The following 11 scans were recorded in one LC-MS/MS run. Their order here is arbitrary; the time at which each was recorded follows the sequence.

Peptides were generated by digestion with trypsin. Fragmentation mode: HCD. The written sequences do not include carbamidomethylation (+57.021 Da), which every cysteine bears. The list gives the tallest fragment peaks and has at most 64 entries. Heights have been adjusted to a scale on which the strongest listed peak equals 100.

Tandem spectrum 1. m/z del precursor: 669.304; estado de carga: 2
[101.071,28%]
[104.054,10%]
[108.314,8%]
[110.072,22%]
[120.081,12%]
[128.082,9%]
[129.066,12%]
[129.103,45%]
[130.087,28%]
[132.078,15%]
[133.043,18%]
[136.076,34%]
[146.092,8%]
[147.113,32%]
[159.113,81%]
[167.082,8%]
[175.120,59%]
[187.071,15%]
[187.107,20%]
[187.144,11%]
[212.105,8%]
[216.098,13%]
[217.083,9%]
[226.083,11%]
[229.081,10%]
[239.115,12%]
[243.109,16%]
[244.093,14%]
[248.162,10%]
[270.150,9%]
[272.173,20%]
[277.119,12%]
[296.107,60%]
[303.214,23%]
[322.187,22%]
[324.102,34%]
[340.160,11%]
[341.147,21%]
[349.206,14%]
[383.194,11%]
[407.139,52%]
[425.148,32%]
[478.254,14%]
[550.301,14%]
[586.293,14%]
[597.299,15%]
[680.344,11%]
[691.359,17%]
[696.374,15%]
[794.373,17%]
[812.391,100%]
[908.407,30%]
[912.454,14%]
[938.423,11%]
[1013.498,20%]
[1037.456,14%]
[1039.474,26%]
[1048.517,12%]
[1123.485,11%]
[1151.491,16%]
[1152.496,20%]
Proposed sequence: SVNENDEEVFR (confidence 0.99)
Peak labels: 120.081 immonium F; 159.113 a2; 175.120 y1; 187.107 b2; 322.187 y2; 550.301 y4; 794.373 y6; 908.407 y7; 1037.456 y8; 1151.491 y9; 1152.496 y9 13C
tR = 26.0 min

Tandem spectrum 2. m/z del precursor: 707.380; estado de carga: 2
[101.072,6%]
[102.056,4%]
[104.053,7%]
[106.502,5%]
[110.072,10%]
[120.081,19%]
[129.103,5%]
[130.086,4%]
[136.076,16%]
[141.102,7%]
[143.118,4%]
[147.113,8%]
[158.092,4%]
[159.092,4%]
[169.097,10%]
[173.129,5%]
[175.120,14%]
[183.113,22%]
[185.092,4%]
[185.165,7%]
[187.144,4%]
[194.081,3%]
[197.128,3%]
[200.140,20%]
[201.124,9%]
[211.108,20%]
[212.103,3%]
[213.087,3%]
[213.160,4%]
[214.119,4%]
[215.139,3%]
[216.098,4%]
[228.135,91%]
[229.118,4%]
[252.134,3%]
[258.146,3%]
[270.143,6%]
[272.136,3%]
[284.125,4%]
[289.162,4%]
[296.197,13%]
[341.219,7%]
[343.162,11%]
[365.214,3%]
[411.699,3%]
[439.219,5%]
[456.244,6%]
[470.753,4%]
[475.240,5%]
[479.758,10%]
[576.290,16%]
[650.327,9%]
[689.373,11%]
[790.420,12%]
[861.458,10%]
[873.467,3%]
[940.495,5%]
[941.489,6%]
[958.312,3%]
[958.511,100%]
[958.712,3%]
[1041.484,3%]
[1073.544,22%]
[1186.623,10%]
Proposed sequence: LNIDPATITWNR (confidence 0.99)
Peak labels: 141.102 int(PA-28); 158.092 y1-17; 159.092 immonium W; 169.097 int(PA); 175.120 y1; 185.092 int(DP-28); 187.144 int(TI-28); 197.128 int(TI-18); 200.140 a2; 201.124 int(ID-28); 211.108 b2-17; 213.087 int(DP); 215.139 int(TI); 228.135 b2; 229.118 int(ID); 252.134 int(PAT-18); 270.143 int(PAT); 272.136 y2-17; 284.125 int(DPA); 289.162 y2; 341.219 b3; 343.162 int(NID); 439.219 b4-17; 456.244 b4; 470.753 y8-18(2+); 475.240 y3; 479.758 y8(2+); 576.290 y4; 689.373 y5; 790.420 y6; 861.458 y7; 940.495 y8-18; 941.489 y8-17; 958.511 y8; 1073.544 y9; 1186.623 y10
tR = 55.0 min

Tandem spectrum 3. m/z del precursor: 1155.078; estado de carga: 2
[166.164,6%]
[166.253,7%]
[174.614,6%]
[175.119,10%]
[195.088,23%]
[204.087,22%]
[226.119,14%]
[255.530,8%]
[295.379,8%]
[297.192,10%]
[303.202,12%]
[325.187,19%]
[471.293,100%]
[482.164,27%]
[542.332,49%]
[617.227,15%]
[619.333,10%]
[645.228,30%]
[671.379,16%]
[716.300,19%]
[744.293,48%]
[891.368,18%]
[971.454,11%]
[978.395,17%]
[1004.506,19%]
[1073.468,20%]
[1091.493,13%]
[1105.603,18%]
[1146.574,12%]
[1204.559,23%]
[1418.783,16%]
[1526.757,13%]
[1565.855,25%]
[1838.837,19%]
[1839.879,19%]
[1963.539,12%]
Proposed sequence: HGGDDYVFSLLTGYLEAPAGVK (confidence 0.99)
Peak labels: 195.088 b2; 226.119 int(PAG); 303.202 y3; 325.187 int(PAGV); 471.293 y5; 482.164 b5; 542.332 y6; 645.228 b6; 671.379 y7; 716.300 a7; 744.293 b7; 891.368 b8; 978.395 b9; 1073.468 b10-18; 1091.493 b10; 1105.603 y11; 1146.574 parent-17(2+); 1204.559 b11; 1418.783 y14; 1565.855 y15; 1838.837 b17
tR = 85.1 min

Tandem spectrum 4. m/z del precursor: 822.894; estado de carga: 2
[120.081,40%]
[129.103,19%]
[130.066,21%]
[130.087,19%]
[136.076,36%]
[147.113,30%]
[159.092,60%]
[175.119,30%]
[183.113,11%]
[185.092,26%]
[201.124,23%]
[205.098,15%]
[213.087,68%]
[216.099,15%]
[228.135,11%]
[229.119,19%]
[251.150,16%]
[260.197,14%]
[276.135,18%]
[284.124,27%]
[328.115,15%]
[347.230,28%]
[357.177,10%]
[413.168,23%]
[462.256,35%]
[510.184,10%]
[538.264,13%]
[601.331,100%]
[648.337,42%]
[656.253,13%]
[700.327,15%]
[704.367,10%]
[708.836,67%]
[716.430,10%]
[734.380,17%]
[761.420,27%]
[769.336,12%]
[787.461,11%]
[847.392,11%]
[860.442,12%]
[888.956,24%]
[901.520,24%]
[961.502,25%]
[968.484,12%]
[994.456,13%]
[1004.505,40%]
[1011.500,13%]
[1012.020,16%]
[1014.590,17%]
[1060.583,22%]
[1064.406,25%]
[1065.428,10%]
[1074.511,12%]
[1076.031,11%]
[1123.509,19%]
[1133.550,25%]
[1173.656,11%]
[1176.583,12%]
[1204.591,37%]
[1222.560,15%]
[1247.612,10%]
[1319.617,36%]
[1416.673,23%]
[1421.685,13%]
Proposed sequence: IDPDAENELWDSIK (confidence 0.99)
Peak labels: 129.103 y1-18; 130.087 y1-17; 147.113 y1; 159.092 immonium W; 201.124 a2; 229.119 b2; 260.197 y2; 284.124 int(PDA); 328.115 int(DPD); 347.230 y3; 357.177 int(NEL); 413.168 int(PDAE); 462.256 y4; 648.337 y5; 656.253 int(PDAENE); 700.327 y12-17(2+); 708.836 y12(2+); 761.420 y6; 1004.505 y8; 1133.550 y9; 1204.591 y10; 1319.617 y11; 1416.673 y12
Looks chimeric with: EETLLVNIGSLSTGGR [z=2] - 175.119 y1; 734.380 y8; 961.502 y10; 1060.583 y11; 1173.656 y12
tR = 61.5 min

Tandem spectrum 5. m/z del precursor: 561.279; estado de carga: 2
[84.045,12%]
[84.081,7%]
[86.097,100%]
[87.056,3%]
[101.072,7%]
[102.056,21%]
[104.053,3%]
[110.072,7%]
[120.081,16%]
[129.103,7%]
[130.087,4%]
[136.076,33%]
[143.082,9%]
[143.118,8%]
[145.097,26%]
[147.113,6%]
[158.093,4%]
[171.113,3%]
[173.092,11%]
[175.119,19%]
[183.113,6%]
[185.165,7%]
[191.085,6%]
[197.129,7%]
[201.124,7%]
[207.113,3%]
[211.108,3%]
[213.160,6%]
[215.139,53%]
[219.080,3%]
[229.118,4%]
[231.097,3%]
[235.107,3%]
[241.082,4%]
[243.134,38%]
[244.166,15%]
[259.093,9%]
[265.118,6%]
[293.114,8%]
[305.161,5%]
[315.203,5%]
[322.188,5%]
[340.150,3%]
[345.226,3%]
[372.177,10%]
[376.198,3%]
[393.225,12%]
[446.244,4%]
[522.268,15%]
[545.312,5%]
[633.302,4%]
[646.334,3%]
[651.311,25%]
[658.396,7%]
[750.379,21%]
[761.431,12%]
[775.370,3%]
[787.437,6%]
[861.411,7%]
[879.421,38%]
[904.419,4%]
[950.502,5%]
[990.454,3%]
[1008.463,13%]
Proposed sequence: LEEVEEAFR (confidence 0.99)
Peak labels: 84.045 immonium E-18; 86.097 immonium L/I; 102.056 immonium E; 120.081 immonium F; 158.093 y1-17; 175.119 y1; 201.124 int(EV-28); 211.108 int(EV-18); 215.139 a2; 229.118 int(EV); 231.097 int(EE-28); 241.082 int(EE-18); 243.134 b2; 259.093 int(EE); 305.161 y2-17; 322.188 y2; 372.177 b3; 376.198 y3-17; 393.225 y3; 522.268 y4; 633.302 y5-18; 651.311 y5; 750.379 y6; 861.411 y7-18; 879.421 y7; 990.454 y8-18; 1008.463 y8
Looks chimeric with: TAYEIVMAPK [z=2] - 147.113 y1; 173.092 b2; 244.166 y2; 315.203 y3; 446.244 y4; 545.312 y5; 658.396 y6; 787.437 y7; 950.502 y8
tR = 36.4 min

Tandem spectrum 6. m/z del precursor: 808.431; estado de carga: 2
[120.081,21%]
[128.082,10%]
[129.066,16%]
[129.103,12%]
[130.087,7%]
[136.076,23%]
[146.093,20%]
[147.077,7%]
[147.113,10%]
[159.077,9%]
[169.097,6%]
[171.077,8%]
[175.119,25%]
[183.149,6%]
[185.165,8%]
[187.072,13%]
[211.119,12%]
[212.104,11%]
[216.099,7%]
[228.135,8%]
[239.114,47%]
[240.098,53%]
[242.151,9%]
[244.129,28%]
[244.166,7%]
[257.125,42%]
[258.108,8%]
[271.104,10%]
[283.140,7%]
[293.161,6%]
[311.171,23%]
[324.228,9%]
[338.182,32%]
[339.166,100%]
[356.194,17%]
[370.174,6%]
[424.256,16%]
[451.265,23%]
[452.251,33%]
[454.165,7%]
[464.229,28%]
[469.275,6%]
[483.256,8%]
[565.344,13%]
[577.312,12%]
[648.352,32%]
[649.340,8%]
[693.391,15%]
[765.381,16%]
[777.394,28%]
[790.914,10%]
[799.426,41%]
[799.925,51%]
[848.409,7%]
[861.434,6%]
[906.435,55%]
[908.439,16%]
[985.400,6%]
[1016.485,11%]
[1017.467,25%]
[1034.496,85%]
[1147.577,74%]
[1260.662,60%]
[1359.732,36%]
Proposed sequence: QQVLLQEEALGTMR (confidence 0.99)
Peak labels: 159.077 int(GT); 175.119 y1; 228.135 int(QV); 239.114 b2-18; 240.098 b2-17; 242.151 int(LQ); 257.125 b2; 258.108 int(QE); 338.182 b3-18; 339.166 b3-17; 356.194 b3; 451.265 b4-18; 452.251 b4-17; 464.229 y4; 469.275 b4; 577.312 y5; 648.352 y6; 693.391 b6-17; 777.394 y7; 799.426 parent-18(2+); 799.925 parent-18(2+) 13C; 906.435 y8; 1016.485 y9-18; 1017.467 y9-17; 1034.496 y9; 1147.577 y10; 1260.662 y11; 1359.732 y12
tR = 48.5 min

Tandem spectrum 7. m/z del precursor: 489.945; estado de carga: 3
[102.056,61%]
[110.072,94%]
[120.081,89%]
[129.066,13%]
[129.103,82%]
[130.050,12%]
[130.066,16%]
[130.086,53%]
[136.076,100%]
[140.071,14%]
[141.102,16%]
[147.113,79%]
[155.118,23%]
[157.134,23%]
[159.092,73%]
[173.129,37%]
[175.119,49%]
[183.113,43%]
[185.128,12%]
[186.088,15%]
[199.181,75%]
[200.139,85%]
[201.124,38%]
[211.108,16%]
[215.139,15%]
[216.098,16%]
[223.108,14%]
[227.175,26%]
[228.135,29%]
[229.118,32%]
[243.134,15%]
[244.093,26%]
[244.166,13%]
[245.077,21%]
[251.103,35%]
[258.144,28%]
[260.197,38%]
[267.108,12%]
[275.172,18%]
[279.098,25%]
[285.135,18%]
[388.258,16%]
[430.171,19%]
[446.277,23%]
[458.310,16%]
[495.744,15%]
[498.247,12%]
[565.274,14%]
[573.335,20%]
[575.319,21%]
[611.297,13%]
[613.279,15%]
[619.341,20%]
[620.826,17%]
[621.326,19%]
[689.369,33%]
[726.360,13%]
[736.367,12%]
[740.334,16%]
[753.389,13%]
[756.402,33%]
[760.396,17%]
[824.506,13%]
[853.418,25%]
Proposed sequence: NLESSISHLVLQK (confidence 0.99)
Peak labels: 102.056 immonium E; 110.072 immonium H; 129.103 y1-18; 130.086 y1-17; 147.113 y1; 200.139 a2; 211.108 b2-17; 228.135 b2; 244.166 y4(2+); 258.144 y2-17; 275.172 y2; 388.258 y3; 824.506 y7
tR = 56.6 min

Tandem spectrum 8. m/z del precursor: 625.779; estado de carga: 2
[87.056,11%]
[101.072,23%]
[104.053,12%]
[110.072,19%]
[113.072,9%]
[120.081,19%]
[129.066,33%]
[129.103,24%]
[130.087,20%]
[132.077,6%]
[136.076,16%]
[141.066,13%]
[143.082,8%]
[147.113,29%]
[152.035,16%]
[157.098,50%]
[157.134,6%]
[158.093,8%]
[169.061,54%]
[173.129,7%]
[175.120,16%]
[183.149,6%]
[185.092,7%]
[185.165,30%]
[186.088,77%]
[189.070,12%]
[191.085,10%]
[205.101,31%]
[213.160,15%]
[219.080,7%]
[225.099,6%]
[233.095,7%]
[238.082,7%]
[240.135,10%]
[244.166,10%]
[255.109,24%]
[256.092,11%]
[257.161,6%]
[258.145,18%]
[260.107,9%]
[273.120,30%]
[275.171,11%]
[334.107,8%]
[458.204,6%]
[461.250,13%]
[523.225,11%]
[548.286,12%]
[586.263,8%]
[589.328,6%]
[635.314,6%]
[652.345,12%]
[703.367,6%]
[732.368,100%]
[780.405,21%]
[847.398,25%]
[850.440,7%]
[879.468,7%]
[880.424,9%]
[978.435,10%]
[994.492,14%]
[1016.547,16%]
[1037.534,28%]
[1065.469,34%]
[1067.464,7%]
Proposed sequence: GQSMDPSSWQK (confidence 0.99)
Peak labels: 101.072 immonium Q; 104.053 immonium M; 129.103 y1-18; 130.087 y1-17; 147.113 y1; 157.098 int(PS-28); 158.093 a2; 169.061 b2-17; 185.092 int(PS); 186.088 b2; 191.085 int(SM-28); 219.080 int(SM); 255.109 b3-18; 256.092 b3-17; 257.161 y2-18; 258.145 y2-17; 273.120 b3; 275.171 y2; 334.107 int(SMD); 458.204 int(PSSW); 461.250 y3; 548.286 y4; 586.263 int(PSSWQ); 635.314 y5; 732.368 y6; 847.398 y7; 978.435 y8; 1065.469 y9
tR = 29.1 min

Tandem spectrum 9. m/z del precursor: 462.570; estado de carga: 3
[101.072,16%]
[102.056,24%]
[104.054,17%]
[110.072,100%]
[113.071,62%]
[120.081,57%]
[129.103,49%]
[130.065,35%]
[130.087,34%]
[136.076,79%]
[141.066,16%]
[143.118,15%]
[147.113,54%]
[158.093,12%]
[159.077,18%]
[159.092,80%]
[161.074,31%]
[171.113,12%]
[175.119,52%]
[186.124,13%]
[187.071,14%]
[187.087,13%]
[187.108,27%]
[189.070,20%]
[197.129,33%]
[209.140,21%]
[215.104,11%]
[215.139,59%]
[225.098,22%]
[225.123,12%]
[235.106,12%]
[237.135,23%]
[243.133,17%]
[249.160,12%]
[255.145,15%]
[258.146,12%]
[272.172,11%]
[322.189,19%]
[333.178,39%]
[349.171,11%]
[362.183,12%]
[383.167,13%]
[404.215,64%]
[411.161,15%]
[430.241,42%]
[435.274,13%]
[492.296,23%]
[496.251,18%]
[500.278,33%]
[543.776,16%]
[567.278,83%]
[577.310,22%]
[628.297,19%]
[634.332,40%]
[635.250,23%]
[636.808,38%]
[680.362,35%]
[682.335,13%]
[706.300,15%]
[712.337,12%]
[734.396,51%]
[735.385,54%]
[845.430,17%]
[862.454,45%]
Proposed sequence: LGESHQGNQLFR (confidence 0.99)
Peak labels: 101.072 immonium Q; 102.056 immonium E; 110.072 immonium H; 120.081 immonium F; 143.118 a2; 158.093 y1-17; 171.113 b2; 175.119 y1; 322.189 y2; 411.161 int(GESH); 435.274 y3; 543.776 y9(2+); 628.297 y11-17(2+); 636.808 y11(2+); 734.396 y6; 845.430 y7-17; 862.454 y7
Looks chimeric with: GMTGFGTPR [z=2] - 189.070 b2; 272.172 y2; 430.241 y4; 577.310 y5; 634.332 y6; 735.385 y7
tR = 22.9 min

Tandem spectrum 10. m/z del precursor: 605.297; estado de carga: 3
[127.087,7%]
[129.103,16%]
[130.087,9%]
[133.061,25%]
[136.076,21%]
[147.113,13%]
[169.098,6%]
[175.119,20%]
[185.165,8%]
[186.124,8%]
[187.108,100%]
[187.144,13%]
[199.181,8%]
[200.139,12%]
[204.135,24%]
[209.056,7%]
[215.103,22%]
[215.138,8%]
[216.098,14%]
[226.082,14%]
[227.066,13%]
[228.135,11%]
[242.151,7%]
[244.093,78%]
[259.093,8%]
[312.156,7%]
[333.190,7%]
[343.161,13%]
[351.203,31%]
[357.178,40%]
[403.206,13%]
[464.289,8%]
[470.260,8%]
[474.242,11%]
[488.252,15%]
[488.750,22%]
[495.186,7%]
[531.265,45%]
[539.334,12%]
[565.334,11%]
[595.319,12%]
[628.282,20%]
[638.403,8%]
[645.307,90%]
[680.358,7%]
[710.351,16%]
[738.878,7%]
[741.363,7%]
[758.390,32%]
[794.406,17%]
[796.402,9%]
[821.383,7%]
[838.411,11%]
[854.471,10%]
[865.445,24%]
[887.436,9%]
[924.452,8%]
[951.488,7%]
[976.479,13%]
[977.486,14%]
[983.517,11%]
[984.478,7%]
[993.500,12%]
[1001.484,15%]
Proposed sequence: DQLLNTQNELNGANNR (confidence 0.99)
Peak labels: 175.119 y1; 216.098 a2; 226.082 b2-18; 227.066 b2-17; 244.093 b2; 357.178 b3; 403.206 y3; 470.260 b4; 474.242 y4; 531.265 y5; 628.282 y6-17; 645.307 y6; 741.363 y7-17; 758.390 y7; 887.436 y8; 1001.484 y9
Looks chimeric with: DVQANDTLFGK [z=2] - 147.113 y1; 204.135 y2; 215.103 b2; 343.161 b3; 351.203 y3; 464.289 y4; 565.334 y5; 680.358 y6; 794.406 y7; 865.445 y8; 993.500 y9
tR = 35.6 min

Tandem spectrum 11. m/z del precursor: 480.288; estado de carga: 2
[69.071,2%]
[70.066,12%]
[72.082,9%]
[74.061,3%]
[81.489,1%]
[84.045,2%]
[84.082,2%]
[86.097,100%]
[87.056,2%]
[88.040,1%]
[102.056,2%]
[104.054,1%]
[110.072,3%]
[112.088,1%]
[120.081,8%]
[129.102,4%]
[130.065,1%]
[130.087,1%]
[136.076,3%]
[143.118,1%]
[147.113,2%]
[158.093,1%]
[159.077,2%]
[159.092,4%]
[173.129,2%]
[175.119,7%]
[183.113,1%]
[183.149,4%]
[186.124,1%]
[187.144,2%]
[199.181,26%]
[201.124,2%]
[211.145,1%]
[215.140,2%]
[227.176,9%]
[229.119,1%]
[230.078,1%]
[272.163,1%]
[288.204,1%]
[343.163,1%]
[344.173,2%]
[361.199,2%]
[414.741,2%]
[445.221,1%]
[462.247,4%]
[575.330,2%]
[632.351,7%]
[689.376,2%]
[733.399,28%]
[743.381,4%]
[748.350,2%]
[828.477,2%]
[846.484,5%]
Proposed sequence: ILTGLTWR (confidence 0.99)
Peak labels: 74.061 immonium T; 86.097 immonium L/I; 112.088 immonium R-17; 158.093 y1-17; 159.077 int(TG); 159.092 immonium W; 175.119 y1; 187.144 int(LT-28); 199.181 a2; 215.140 int(LT); 227.176 b2; 272.163 int(LTG); 344.173 y2-17; 361.199 y2; 414.741 y7-18(2+); 445.221 y3-17; 462.247 y3; 575.330 y4; 632.351 y5; 733.399 y6; 828.477 y7-18; 846.484 y7
tR = 47.5 min